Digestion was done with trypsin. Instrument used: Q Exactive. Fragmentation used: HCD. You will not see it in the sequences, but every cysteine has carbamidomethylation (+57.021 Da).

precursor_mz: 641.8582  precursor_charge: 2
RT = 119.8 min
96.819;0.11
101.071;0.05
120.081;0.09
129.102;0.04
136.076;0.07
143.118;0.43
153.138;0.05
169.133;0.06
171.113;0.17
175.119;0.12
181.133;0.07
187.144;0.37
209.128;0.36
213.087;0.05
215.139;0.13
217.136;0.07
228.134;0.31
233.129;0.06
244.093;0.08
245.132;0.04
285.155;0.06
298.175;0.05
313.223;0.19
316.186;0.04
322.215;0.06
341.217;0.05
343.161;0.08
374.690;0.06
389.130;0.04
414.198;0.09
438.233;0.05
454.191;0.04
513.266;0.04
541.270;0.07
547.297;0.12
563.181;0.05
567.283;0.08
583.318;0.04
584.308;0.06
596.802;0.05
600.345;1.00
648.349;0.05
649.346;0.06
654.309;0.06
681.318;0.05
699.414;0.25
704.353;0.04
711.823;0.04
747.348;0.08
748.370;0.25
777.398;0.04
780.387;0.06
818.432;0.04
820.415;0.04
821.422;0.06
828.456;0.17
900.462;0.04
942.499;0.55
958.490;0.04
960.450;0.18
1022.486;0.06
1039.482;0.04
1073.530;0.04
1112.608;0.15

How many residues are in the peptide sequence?
It has 13 residues.

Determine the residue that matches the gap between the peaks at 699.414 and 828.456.
The separation is 129.042, consistent with glutamate (E) at residue mass 129.043.

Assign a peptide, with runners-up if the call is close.
AVGINEVPSGLAR
ID confidence: 0.99

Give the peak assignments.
{"y1": 175.119, "y6": 600.345, "y7": 699.414, "y8": 828.456, "y9": 942.499, "y11": 1112.608, "b2": 171.113, "b3": 228.134, "b4": 341.217, "b6": 584.308, "y6-NH3": 583.318, "b5-NH3": 438.233, "a2": 143.118, "a4": 313.223, "int NE": 244.093, "int GIN": 285.155, "int NEV": 343.161, "int GINE": 414.198}

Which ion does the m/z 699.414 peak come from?
m/z 699.414 is y7: the last 7 residues (VPSGLAR), charge 1+.

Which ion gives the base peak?
That peak, m/z 600.345, is y6: the last 6 residues (PSGLAR), charge 1+.

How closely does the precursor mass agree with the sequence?
Calculated m/z: 641.8593; error: -1.8 ppm.

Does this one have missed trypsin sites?
The peptide contains none.